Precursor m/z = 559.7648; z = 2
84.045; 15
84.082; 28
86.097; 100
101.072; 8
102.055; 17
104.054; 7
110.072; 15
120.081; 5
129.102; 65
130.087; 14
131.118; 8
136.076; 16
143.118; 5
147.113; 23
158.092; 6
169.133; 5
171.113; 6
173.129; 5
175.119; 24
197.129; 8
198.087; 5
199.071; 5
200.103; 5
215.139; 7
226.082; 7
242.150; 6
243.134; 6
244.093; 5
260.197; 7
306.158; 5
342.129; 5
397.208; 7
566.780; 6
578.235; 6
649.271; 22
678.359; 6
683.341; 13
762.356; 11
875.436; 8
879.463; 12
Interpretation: QDLLAQC[Carbamidomethyl]DR (99%)
PTMs: carbamidomethylation on C7 | Calculated monoisotopic mass: 1117.5186 Da | Explained intensity: 40% | Order taken from the database: Q1-D2, Q6-D8
Ion assignments: 84.045 is Imm-Q-NH3; 86.097 is Imm-L/I; 101.072 is a1+; 158.092 is y1-NH3+; 175.119 is y1+; 226.082 is b2-H2O+; 244.093 is b2+; 578.235 is y4+; 649.271 is y5+; 762.356 is y6+; 875.436 is y7+

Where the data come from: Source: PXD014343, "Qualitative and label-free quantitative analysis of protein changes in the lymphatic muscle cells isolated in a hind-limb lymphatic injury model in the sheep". Source organism: Ovis aries. The sample: material: primary lymphatic muscle cells (cultured); medium: DMEM high glucose with 10% fetal bovine serum; pooling: cells pooled from three sheep by leg of origin. Digestion of the proteins employed trypsin. Instrument = Q Exactive.